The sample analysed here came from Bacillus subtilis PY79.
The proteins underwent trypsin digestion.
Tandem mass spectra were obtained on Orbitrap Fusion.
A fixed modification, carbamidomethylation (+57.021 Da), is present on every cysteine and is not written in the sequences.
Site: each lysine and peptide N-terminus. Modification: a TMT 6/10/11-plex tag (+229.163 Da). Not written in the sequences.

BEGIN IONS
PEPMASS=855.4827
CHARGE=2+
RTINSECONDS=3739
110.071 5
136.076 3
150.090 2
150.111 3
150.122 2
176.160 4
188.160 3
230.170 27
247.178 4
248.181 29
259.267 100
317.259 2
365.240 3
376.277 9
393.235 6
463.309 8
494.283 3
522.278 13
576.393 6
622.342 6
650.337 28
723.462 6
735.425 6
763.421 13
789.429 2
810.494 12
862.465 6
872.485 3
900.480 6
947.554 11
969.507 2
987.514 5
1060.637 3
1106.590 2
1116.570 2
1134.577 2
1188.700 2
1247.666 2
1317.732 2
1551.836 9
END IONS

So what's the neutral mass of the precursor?
It comes to 1708.951 Da, via (m/z − 1.00728) × 2.

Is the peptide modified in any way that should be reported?
No.

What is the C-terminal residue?
It is lysine (K).

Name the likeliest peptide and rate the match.
YEQIHSFLSK
Estimated confidence: 0.99

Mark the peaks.
110.071: imm. H, 136.076: imm. Y, 230.170: intact tag, 365.240: a1, 376.277: y1, 393.235: b1, 463.309: y2, 494.283: a2, 522.278: b2, 576.393: y3, 622.342: a3, 650.337: b3, 723.462: y4, 735.425: a4, 763.421: b4, 810.494: y5, 872.485: a5, 900.480: b5, 947.554: y6, 969.507: b6-H2O, 987.514: b6, 1060.637: y7, 1106.590: a7, 1116.570: b7-H2O, 1134.577: b7, 1188.700: y8, 1247.666: b8, 1317.732: y9

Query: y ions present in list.
y1, y2, y3, y4, y5, y6, y7, y8 and y9.

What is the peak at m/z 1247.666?
Ion: b8. m/z: 1247.666. Corresponds to the first 8 residues (YEQIHSFL), charge 1+.